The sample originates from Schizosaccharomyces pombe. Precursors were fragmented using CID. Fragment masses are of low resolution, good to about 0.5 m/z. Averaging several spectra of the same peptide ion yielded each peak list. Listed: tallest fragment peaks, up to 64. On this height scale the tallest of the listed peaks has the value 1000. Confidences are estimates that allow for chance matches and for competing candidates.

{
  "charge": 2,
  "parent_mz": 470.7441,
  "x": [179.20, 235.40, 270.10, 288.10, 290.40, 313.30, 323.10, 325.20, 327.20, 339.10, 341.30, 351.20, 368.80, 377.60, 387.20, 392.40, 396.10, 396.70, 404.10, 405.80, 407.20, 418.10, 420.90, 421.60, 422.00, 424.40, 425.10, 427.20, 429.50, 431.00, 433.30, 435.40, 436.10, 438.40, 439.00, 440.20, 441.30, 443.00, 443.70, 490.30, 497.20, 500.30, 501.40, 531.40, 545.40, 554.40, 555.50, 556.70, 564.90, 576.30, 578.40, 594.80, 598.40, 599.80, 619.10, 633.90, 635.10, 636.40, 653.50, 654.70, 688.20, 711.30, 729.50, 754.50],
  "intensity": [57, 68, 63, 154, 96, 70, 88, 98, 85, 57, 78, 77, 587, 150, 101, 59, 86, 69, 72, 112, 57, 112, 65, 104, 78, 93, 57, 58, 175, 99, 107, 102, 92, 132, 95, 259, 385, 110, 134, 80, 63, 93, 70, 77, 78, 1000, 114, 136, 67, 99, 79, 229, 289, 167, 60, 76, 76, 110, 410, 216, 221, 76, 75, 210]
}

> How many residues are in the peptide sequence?
Residue count: 8.

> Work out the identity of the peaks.
270.10 = b3-H2O; 288.10 = b3; 368.80 = y6-H2O^2+; 387.20 = b4; 441.30 = y3; 500.30 = b5; 554.40 = y4; 555.50 = y4 M+1; 636.40 = y5-NH3; 653.50 = y5; 754.50 = y6

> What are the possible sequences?
DATVIFM(+15.99)K 98%

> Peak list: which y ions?
y3, y4, y5 and y6.

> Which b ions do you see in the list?
b3, b4 and b5.

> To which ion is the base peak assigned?
The identity of the m/z 554.40 peak is y4: the last 4 residues (IFMK), charge 1+.